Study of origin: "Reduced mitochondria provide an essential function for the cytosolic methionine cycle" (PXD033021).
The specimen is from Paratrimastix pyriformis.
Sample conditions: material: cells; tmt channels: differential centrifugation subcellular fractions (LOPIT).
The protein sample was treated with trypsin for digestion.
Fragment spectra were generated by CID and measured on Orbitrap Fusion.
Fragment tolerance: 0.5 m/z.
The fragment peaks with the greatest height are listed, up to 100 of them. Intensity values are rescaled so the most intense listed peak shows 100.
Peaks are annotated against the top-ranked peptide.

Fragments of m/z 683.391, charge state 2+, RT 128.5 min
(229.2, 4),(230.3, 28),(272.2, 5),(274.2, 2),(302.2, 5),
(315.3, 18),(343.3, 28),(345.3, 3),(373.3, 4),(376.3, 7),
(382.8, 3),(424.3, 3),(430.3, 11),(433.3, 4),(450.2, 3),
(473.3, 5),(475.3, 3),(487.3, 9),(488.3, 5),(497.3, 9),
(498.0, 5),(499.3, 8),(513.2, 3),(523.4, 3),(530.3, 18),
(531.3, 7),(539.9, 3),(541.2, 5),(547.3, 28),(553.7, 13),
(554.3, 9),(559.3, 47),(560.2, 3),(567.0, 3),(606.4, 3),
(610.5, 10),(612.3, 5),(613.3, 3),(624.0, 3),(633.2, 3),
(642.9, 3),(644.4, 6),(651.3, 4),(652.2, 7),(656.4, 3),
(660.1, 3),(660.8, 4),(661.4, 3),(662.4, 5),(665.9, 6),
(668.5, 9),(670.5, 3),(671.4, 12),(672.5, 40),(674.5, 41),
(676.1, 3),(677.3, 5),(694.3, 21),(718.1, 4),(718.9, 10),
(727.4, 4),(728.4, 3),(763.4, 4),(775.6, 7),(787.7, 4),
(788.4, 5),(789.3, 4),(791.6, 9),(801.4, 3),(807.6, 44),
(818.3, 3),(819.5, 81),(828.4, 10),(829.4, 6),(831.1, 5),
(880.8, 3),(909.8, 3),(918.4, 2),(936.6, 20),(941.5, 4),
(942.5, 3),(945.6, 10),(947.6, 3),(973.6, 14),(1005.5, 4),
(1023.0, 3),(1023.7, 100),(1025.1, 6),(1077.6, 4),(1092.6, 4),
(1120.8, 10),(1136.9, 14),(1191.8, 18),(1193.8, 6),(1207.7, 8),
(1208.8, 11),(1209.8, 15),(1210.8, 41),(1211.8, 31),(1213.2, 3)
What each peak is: y4 = 450.2; y5 +P = 547.3; y6 +F = 694.3; y7 +I = 807.6; y8 +Q[+0.9840] = 936.6; y9 +S = 1023.7; b1 +[+229.1629]-I = 343.3; b2 +S = 430.3; b3 +Q[+0.9840] = 559.3; b4 +I = 672.5; b5 +F = 819.5; b7 +PG = 973.6; b8 +F = 1120.8; b9 +A = 1191.8; y2-17 = 229.2; y3-17 = 376.3; y4-17 = 433.3; y5-17 = 530.3; a1 = 315.3; a4 = 644.4; a5 = 791.6; a7 = 945.6; parent-18^2 = 674.5; b3+i = 560.2
ID: [+229.1629]-ISQ[+0.9840]IFPGFAR
P(correct): 99%
Other possibilities: -
Monoisotopic mass: 1364.7655 Da
Share of listed intensity explained: 55%
Backbone bonds with an ion: 9 of 9
Taxon: Paratrimastix pyriformis